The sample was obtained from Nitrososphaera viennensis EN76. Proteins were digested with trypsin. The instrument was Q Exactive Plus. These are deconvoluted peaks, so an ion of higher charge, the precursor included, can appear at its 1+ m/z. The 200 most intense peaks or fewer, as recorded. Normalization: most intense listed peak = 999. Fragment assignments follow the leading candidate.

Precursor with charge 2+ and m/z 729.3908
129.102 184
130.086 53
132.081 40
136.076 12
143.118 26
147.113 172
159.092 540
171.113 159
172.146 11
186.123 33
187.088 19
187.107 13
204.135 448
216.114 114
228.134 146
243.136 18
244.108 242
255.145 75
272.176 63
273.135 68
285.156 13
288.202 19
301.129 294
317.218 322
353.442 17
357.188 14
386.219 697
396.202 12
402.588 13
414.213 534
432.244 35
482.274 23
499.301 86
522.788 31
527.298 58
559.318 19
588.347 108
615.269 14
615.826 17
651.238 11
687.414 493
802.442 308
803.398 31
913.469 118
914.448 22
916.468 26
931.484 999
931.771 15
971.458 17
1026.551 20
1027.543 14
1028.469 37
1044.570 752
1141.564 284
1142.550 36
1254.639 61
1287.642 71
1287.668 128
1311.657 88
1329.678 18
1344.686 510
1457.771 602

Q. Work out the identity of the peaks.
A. 147.113 = y1 +K, 204.135 = y2 +G, 317.218 = y3 +I, 432.244 = y4 +D, 588.347 = y5 +R, 687.414 = y6 +V, 802.442 = y7 +D, 931.484 = y8 +E, 1044.570 = y9 +I, 522.788 = y9++, 615.826 = y10++ +W, 1287.668 = y11 +G, 1344.686 = y12 +G, 171.113 = b2 +IG, 228.134 = b3 +G, 414.213 = b4 +W, 527.298 = b5 +I, 1141.564 = b10, 1254.639 = b11 +I, 1311.657 = b12 +G, 129.102 = y1-H2O, 130.086 = y1-NH3, 186.123 = y2-H2O, 187.107 = y2-NH3, 913.469 = y8-H2O, 396.202 = b4-H2O, 143.118 = a2, 386.219 = a4, 499.301 = a5, 1457.771 = parent, 216.114 = int. GW-CO, 243.136 = int. IE, 244.108 = int. GW, 301.129 = int. GGW, 159.092 = immonium W

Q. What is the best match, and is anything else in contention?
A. IGGWIEDVRDIGK
Conf.: very strong, 99%